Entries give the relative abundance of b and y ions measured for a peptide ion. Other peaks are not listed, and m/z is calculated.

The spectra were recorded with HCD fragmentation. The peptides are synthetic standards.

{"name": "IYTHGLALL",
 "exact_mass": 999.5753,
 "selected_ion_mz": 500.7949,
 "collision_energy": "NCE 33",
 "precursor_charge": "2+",
 "x": [132.102,245.186,277.155,378.706,515.261,572.283,623.388,685.367,724.435,756.404,869.488,887.499],
 "i": [50,16,3,2,6,26,2,30,5,100,17,5],
 "annotation": ["y1","y2","b2","b7(2+)","b4","b5","y6","b6","y7","b7","b8","y8"]}

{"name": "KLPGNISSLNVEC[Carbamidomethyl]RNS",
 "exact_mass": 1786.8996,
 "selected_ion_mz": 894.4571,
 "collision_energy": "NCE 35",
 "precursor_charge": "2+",
 "x": [242.186,376.194,536.225,665.267,764.336,773.868,784.914,830.410,841.936,878.378,991.463,1078.495,1165.527,1278.611,1392.654,1449.675,1546.728],
 "i": [9,7,33,29,21,29,5,5,11,41,21,46,100,17,6,14,16],
 "annotation": ["b2","y3","y4","y5","y6","y14(2+)","b14(2+)","y15(2+)","b15(2+)","y7","y8","y9","y10","y11","y12","y13","y14"]}

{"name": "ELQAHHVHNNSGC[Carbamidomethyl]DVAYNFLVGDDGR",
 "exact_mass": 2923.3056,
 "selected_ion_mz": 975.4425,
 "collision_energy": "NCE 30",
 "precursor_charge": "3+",
 "x": [175.119,232.140,347.167,371.193,519.216,533.763,579.289,590.784,618.284,634.300,662.811,716.347,731.368,742.826,800.339,815.416,849.874,878.437,885.392,952.475,966.924,992.480,1023.945,1055.456,1097.480,1155.543,1226.580,1325.648,1440.675],
 "i": [6,56,35,6,64,6,14,12,48,6,5,14,41,8,100,32,47,39,59,15,24,58,18,6,14,55,62,8,6],
 "annotation": ["y1","y2","y3","b3","y5","b9(2+)","b5","b10(2+)","y6","b11(2+)","b12(2+)","b6","y7","b13(2+)","b14(2+)","b7","b15(2+)","y8","b16(2+)","b8","b17(2+)","y9","b18(2+)","y19(2+)","b19(2+)","y10","y11","y12","y13"]}

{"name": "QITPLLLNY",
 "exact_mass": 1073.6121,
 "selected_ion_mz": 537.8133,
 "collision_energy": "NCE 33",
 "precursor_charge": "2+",
 "x": [182.081,242.150,296.124,343.198,409.208,440.250,553.334,666.419,732.429,779.503],
 "i": [100,19,41,24,5,3,49,62,5,10],
 "annotation": ["y1","b2","y2","b3","y3","b4","b5","b6","y6","b7"]}

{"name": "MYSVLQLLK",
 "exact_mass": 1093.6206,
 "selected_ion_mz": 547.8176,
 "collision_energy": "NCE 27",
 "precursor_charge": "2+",
 "x": [147.113,260.197,295.111,373.281,382.143,482.297,501.340,594.296,614.424,713.492,800.524,963.587],
 "i": [11,6,29,10,8,4,17,2,19,12,100,40],
 "annotation": ["y1","y2","b2","y3","b3","y8(2+)","y4","b5","y5","y6","y7","y8"]}

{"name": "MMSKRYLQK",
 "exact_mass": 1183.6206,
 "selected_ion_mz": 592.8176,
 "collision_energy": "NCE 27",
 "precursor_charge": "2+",
 "x": [147.113,263.088,275.171,461.777,519.765,527.297,707.420,835.515,910.464,922.547,1038.522,1053.587],
 "i": [55,36,21,72,36,65,28,19,70,100,96,37],
 "annotation": ["y1","b2","y2","y7(2+)","b8(2+)","y8(2+)","y5","y6","b7","y7","b8","y8"]}

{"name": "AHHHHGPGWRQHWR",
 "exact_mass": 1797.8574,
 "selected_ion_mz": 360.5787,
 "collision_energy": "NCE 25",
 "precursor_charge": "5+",
 "x": [175.119,209.103,310.644,339.154,346.162,361.198,374.862,391.712,393.869,439.555,483.221,498.257,513.262,530.928,561.789,590.300,626.316,658.829],
 "i": [58,60,12,25,45,56,53,28,51,92,11,14,100,17,99,91,11,26],
 "annotation": ["y1","b2","b5(2+)","b6(2+)","b3","y2","y8(3+)","y5(2+)","y9(3+)","y10(3+)","b4","y3","y7(2+)","y12(3+)","y8(2+)","y9(2+)","y4","y10(2+)"]}

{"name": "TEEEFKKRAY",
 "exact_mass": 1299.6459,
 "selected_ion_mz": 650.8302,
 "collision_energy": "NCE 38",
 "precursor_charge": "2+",
 "x": [182.081,231.098,333.208,360.140,406.742,409.219,489.183,524.775,535.785,537.314,560.293,600.306,665.409,812.478,941.520,1070.563,1199.605],
 "i": [9,100,4,30,13,32,15,6,32,67,7,16,63,86,60,86,9],
 "annotation": ["y1","b2","y5(2+)","b3","y6(2+)","y3","b4","b8(2+)","y8(2+)","y4","b9(2+)","y9(2+)","y5","y6","y7","y8","y9"]}

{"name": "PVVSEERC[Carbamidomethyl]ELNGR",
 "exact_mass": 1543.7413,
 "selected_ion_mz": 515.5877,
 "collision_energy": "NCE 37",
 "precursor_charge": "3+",
 "x": [175.119,197.128,232.140,296.197,346.183,452.725,459.267,517.246,581.767,588.310,625.283,674.817,724.352,748.341],
 "i": [10,25,3,1,3,9,6,22,3,3,32,100,49,8],
 "annotation": ["y1","b2","y2","b3","y3","y7(2+)","y4","y8(2+)","y9(2+)","y5","y10(2+)","y11(2+)","y12(2+)","y6"]}

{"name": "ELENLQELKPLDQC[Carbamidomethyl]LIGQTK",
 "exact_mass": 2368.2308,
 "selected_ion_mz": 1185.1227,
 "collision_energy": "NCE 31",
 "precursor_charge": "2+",
 "x": [147.113,243.134,248.160,372.177,376.219,433.241,486.219,546.325,599.304,659.409,727.362,819.439,855.922,856.405,885.975,912.464,942.517,947.498,969.489,999.538,1062.525,1064.059,1097.584,1112.070,1120.601,1194.636,1272.662,1307.721,1400.757,1422.747,1513.841,1642.883,1770.942,1937.005],
 "i": [4,10,19,7,5,66,16,22,25,10,23,10,3,21,3,1,5,23,12,7,11,3,4,1,3,1,100,3,25,7,12,10,4,3],
 "annotation": ["y1","b2","y2","b3","y3","y4","b4","y5","b5","y6","b6","y7","b14(2+)","b7","y15(2+)","b15(2+)","y16(2+)","y8","b8","y17(2+)","y9","y18(2+)","b9","b19(2+)","y19(2+)","b10","y11","b11","y12","b12","y13","y14","y15","b16"]}

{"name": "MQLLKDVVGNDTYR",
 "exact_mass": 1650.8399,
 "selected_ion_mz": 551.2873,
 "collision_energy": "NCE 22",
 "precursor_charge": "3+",
 "x": [175.119,260.106,334.654,338.182,363.164,373.190,412.698,414.736,439.230,464.270,486.274,492.781,549.802,554.257,583.794,607.316,640.336,668.300,696.878,725.321,729.396,760.907,824.390,828.465,923.458,927.533,984.555,1038.485],
 "i": [2,38,4,3,6,9,7,10,7,6,5,2,2,11,10,2,25,11,100,54,4,21,10,19,1,6,2,3],
 "annotation": ["y1","b2","y5(2+)","y2","y6(2+)","b3","y7(2+)","b7(2+)","y3","b8(2+)","b4","b9(2+)","b10(2+)","y4","y10(2+)","b11(2+)","y11(2+)","y5","y12(2+)","y6","b6","y13(2+)","y7","b7","y8","b8","b9","y9"]}

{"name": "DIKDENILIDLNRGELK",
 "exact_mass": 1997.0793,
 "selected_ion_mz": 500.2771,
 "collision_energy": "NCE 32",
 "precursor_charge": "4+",
 "x": [147.113,229.118,260.197,415.248,472.240,472.762,529.304,585.846,590.663,601.283,642.388,715.326,828.410,944.516],
 "i": [20,10,22,25,2,44,100,77,7,13,3,43,16,30],
 "annotation": ["y1","b2","y2","y7(2+)","b4","y8(2+)","y9(2+)","y10(2+)","y15(3+)","b5","y11(2+)","b6","b7","y8"]}